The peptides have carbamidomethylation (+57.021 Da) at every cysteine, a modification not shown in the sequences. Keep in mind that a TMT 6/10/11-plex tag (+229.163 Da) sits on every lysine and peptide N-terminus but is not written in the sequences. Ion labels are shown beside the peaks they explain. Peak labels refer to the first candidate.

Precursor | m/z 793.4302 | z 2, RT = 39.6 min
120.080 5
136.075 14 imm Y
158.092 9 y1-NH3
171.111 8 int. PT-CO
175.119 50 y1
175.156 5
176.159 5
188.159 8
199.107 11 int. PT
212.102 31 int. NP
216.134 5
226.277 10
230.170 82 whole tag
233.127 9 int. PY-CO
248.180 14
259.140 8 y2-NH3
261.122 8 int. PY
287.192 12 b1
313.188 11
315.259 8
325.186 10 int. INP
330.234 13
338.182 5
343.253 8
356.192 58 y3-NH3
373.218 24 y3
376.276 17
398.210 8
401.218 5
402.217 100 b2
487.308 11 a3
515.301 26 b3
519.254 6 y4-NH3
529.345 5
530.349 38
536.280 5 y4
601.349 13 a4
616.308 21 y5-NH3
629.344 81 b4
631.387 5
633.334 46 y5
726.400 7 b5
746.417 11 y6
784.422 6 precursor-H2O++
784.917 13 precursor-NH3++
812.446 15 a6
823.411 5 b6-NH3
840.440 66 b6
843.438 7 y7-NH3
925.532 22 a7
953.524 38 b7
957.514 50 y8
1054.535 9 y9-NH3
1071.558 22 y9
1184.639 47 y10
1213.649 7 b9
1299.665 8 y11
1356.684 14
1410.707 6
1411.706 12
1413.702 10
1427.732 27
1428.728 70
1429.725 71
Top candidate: GDINPNIPYPTR - 0.99
PTMs: only the fixed ones | Bond coverage: 10 of 11 | From protein: Carnitine O-palmitoyltransferase 1, liver isoform (CPT1A, P50416) | Position in protein: 506-517 | Organism: Homo sapiens | Neutral mass: 1584.846 Da | Order taken from the database: P10-T11

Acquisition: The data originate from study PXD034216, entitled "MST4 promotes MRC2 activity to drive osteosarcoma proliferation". Species of origin: Homo sapiens. Sample details: strain: SaOS-2; material: osteosarcoma cells; tmt mix: MST4 overexpression and empty vector control, three replicates each. The proteins had been digested by trypsin. Spectra were acquired by HCD fragmentation; the instrument was Orbitrap Fusion.